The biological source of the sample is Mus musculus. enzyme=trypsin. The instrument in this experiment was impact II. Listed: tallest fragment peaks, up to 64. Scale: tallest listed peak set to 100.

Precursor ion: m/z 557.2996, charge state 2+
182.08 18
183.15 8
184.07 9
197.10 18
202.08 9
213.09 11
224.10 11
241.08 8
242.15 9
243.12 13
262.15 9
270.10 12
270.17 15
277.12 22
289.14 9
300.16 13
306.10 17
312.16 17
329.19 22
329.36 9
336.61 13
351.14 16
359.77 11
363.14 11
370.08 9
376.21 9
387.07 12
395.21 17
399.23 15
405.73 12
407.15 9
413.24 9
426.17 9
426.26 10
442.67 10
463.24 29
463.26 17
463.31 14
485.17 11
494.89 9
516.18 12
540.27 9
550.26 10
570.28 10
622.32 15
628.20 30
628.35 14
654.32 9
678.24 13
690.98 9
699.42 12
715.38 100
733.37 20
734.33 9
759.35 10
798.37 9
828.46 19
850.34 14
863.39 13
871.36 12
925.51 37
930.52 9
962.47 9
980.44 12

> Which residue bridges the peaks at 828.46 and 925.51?
Here the gap is 97.05, a match for proline (P) with its residue mass of 97.05.

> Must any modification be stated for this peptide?
No modification to report.

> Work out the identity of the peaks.
329.19: y3 +PGR
628.35: y6 +GLE
715.38: y7 +S
828.46: y8 +I
925.51: y9 +P
463.26: y9²⁺
399.23: b4
312.16: y3-NH3
405.73: y8-H2O²⁺
300.16: internal GLE

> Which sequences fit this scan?
STPISGLEPGR, 0.99

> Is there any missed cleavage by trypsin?
No site was missed.

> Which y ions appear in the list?
y3, y6, y7, y8 and y9.